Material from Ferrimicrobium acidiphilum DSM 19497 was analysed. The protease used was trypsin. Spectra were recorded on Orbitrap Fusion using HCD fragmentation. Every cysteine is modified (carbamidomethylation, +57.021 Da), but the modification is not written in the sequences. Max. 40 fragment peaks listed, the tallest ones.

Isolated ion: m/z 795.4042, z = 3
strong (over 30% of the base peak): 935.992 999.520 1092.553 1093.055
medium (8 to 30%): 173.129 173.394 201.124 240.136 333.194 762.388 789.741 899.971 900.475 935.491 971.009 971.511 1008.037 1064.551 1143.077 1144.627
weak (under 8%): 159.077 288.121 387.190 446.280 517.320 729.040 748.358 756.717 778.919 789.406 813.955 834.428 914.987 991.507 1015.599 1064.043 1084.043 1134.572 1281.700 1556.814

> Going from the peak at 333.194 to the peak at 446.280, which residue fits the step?
The residue mass of leucine or isoleucine (L/I) is 113.084, which matches the gap of 113.086.

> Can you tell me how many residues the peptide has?
It has 23 residues.

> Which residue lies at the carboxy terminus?
K (lysine).

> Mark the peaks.
- y21 2+ 13C, 1093.06
- y21 2+, 1092.55
- y19 2+, 999.52
- y17 2+ 13C, 935.99
- y17 2+, 935.49
- b2, 201.12
- y16 2+ 13C, 900.48
- y22 2+, 1143.08
- a2, 173.13
- y16 2+, 899.97
- y18 2+ 13C, 971.51
- y20 2+ 13C, 1064.55
- precursor-NH3 3+, 789.74
- y18 2+, 971.01
- y2, 333.19
- b3-H2O, 240.14
- y22 3+, 762.39
- y14 2+, 778.92
- y20 2+, 1064.04
- y9, 1015.60
- y21-NH3 2+, 1084.04
- y11, 1281.70
- y3, 446.28
- b4, 387.19
- int. TGE, 288.12
- precursor-H2O 3+, 789.41
- int. TG, 159.08
- y15-NH3 2+, 834.43
- y22-NH3 2+, 1134.57
- y4, 517.32

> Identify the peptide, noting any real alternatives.
VTGEGAANQGAFHESLNLAALWK
Estimated probability: 99%